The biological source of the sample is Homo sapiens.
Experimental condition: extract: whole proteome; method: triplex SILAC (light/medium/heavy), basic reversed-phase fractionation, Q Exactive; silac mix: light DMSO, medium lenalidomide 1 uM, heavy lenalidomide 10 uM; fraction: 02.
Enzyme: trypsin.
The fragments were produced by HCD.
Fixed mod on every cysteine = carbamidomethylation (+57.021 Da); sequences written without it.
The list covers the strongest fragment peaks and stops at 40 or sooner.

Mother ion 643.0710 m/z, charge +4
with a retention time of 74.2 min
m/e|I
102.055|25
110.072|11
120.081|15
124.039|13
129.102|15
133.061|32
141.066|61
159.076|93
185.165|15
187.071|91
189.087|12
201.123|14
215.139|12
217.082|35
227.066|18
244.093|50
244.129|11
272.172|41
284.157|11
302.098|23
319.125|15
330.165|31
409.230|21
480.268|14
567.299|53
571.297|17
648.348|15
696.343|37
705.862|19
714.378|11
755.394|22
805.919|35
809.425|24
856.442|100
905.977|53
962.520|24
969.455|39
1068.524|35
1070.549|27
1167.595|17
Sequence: GEDQSELVTTVDKVVCLESAHPR
Posterior probability: 0.99
Not ruled out: nothing close
Mods: only the fixed ones
Chemical formula: C107H177N31O40S
Calculated monoisotopic mass: 2568.2490 Da
Backbone bonds with an ion: 19 of 22
Protein's organism: Homo sapiens
Neutral mass: 2568.255 Da
Order not fixed by the main ion series: G1-E2, S5-E6, P22-R23
Marked peaks:
102.06,Imm-E
110.07,Imm-H
159.08,a2
187.07,b2
189.09,int(SE-CO)
201.12,int(VT)
217.08,int(SE)
244.09,int(DQ)
244.13,int(DK)
272.17,y2
284.16,y5++
302.10,b3
330.17,int(SEL)
409.23,y3
480.27,y4
567.30,y5
571.30,y15+++
648.35,y11++
696.34,y6
705.86,y12++
755.39,y13++
805.92,y14++
809.43,y7
856.44,y15++
905.98,y16++
962.52,y17++
969.46,y8
1068.52,y9
1070.55,y19++
1167.60,y10